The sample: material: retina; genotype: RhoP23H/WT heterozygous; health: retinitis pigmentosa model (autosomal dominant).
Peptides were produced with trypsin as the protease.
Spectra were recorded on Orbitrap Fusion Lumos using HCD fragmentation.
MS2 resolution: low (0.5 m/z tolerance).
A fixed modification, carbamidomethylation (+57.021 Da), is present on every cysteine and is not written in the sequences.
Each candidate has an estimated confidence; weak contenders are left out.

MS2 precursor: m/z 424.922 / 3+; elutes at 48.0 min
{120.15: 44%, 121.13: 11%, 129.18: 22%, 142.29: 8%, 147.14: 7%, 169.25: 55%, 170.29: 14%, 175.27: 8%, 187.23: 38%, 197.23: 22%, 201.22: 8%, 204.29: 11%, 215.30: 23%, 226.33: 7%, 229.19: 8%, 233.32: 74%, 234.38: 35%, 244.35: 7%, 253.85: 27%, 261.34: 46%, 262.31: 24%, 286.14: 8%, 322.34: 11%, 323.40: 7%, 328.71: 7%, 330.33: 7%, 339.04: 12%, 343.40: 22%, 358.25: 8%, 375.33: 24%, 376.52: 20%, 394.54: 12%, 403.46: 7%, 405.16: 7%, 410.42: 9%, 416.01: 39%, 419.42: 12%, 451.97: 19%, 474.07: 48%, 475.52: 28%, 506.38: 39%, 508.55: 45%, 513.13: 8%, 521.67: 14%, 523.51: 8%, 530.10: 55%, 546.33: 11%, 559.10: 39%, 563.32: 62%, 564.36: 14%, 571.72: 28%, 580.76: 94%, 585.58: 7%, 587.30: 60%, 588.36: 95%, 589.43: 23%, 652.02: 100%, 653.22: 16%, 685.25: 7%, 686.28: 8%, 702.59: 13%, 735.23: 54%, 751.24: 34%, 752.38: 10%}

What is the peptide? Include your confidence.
{"LTLDKLDVK[Carbamyl]GK": "highly likely, 85%"}

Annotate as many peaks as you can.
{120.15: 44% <unknown>, 121.13: 11% <unknown>, 129.18: 22% <y(1)-H2O>, 142.29: 8% <unknown>, 147.14: 7% <y(1)>, 169.25: 55% <unknown>, 170.29: 14% <unknown>, 175.27: 8% <unknown>, 187.23: 38% <a(2)>, 197.23: 22% <b(2)-H2O or y(5)³⁺>, 201.22: 8% <unknown>, 204.29: 11% <y(2)>, 215.30: 23% <b(2)>, 226.33: 7% <unknown>, 229.19: 8% <unknown>, 233.32: 74% <unknown>, 234.38: 35% <unknown>, 244.35: 7% <unknown>, 253.85: 27% <unknown>, 261.34: 46% <unknown>, 262.31: 24% <unknown>, 286.14: 8% <unknown>, 322.34: 11% <unknown>, 323.40: 7% <unknown>, 328.71: 7% <unknown>, 330.33: 7% <unknown>, 339.04: 12% <unknown>, 343.40: 22% <unknown>, 358.25: 8% <y(3)-NH3>, 375.33: 24% <y(3)>, 376.52: 20% <unknown>, 394.54: 12% <unknown>, 403.46: 7% <unknown>, 405.16: 7% <unknown>, 410.42: 9% <unknown>, 416.01: 39% <y(7)²⁺>, 419.42: 12% <p-H2O³⁺>, 451.97: 19% <unknown>, 474.07: 48% <unknown>, 475.52: 28% <unknown>, 506.38: 39% <unknown>, 508.55: 45% <unknown>, 513.13: 8% <unknown>, 521.67: 14% <unknown>, 523.51: 8% <unknown>, 530.10: 55% <y(9)²⁺>, 546.33: 11% <unknown>, 559.10: 39% <unknown>, 563.32: 62% <unknown>, 564.36: 14% <unknown>, 571.72: 28% <unknown>, 580.76: 94% <y(10)²⁺>, 585.58: 7% <unknown>, 587.30: 60% <unknown>, 588.36: 95% <unknown>, 589.43: 23% <unknown>, 652.02: 100% <unknown>, 653.22: 16% <unknown>, 685.25: 7% <unknown>, 686.28: 8% <unknown>, 702.59: 13% <y(6)>, 735.23: 54% <unknown>, 751.24: 34% <unknown>, 752.38: 10% <unknown>}

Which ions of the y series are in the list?
y1, y2, y3, y6, y7, y9 and y10.

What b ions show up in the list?
b2.

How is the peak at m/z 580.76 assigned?
That's y(10)²⁺ at m/z 580.76, in other words the last 10 residues (TLDKLDVKGK), charge 2+.

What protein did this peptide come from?
Phosphoglycerate kinase 1 (Pgk1, P09411), residues 7 to 17.